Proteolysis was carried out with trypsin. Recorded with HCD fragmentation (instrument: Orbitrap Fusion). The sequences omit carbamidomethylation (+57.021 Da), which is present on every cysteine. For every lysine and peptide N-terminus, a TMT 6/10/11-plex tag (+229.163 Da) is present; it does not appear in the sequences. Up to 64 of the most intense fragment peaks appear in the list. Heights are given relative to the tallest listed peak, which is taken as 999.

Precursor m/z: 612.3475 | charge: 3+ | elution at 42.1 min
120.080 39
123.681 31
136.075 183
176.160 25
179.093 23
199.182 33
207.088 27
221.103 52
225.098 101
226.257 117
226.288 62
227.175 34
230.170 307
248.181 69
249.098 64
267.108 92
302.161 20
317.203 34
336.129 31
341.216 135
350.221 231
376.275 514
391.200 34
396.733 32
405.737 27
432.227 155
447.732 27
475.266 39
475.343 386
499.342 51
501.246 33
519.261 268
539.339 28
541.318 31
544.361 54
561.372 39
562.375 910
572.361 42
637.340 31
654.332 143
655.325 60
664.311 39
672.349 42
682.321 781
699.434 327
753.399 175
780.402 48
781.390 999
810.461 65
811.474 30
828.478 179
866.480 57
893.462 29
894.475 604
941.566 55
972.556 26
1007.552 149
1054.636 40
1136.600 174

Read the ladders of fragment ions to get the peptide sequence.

Precursor neutral mass is 1834.021 Da (m/z 612.3475, charge state 3+).

Beginning at water plus a proton (19.018), read the y ions from the C-terminus:
y1 376.275: +357.257 = K(+229.16)
y2 475.343: +99.068 = V
y3 562.375: +87.032 = S
y4 699.434: +137.059 = H
y5 828.478: +129.044 = E
y6 941.566: +113.088 = L/I
y7 1054.636: +113.070 = L/I
Last y ion to MH+: 780.39 = an open gap

b ions, from the N-terminus, starting at a proton (1.007):
b1 317.203: +316.196 = S with the terminal +229.16
b2 432.227: +115.024 = D
b3 519.261: +87.034 = S
b4 682.321: +163.060 = Y
b5 781.390: +99.069 = V
b6 894.475: +113.085 = L/I
b7 1007.552: +113.077 = L/I
b8 1136.600: +129.048 = E

With a calculated mass of 1834.024 Da, SDSYVLLEHSVK is the matched peptide. The mass differences alone cannot distinguish L from I.

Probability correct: 0.99
Labelled peaks:
| m/z | ion |
|---|---|
| 136.075 | imm Y |
| 199.182 | int(LL-CO) |
| 207.088 | int(HS-H2O) |
| 225.098 | int(HS) |
| 227.175 | int(LL) |
| 230.170 | whole tag |
| 249.098 | int(EH-H2O) |
| 267.108 | int(EH) |
| 317.203 | b1 |
| 341.216 | y4-H2O^2+ |
| 350.221 | y4^2+ |
| 376.275 | y1 |
| 405.737 | y5-H2O^2+ |
| 432.227 | b2 |
| 475.343 | y2 |
| 501.246 | b3-H2O |
| 519.261 | b3 |
| 544.361 | y3-H2O |
| 562.375 | y3 |
| 637.340 | b9^2+ |
| 654.332 | a4 |
| 664.311 | b4-H2O |
| 682.321 | b4 |
| 699.434 | y4 |
| 753.399 | a5 |
| 781.390 | b5 |
| 810.461 | y5-H2O |
| 828.478 | y5 |
| 866.480 | a6 |
| 894.475 | b6 |
| 941.566 | y6 |
| 1007.552 | b7 |
| 1054.636 | y7 |
| 1136.600 | b8 |